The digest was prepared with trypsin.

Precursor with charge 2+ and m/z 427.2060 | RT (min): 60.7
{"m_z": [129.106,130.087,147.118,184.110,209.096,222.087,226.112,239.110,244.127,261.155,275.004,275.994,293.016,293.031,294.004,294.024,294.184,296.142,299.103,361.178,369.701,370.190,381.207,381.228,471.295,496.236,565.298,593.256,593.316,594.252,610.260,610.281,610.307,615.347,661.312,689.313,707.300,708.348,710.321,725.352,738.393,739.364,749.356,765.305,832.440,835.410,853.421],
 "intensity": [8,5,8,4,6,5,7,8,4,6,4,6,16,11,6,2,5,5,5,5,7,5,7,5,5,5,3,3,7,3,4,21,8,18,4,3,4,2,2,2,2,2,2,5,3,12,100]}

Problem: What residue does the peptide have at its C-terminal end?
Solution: Lysine (K).

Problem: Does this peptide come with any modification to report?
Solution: No, none to report.

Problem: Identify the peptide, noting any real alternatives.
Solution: DKNDSFK - 98%

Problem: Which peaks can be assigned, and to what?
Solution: 130.087 is y(1)-NH3 | 244.127 is b(2) | 294.184 is y(2) | 361.178 is y(6)-NH3++ | 381.207 is y(3) | 496.236 is y(4) | 593.256 is y(5)-NH3 | 610.281 is y(5) | 707.300 is b(6)

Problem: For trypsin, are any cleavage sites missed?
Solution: 1, located after K2.

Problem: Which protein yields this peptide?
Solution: Citrate synthase (DD751_00525, A0A496H8J3, Helicobacter pylori), residues 302 to 308 (not unique: other genes encoding it, 5).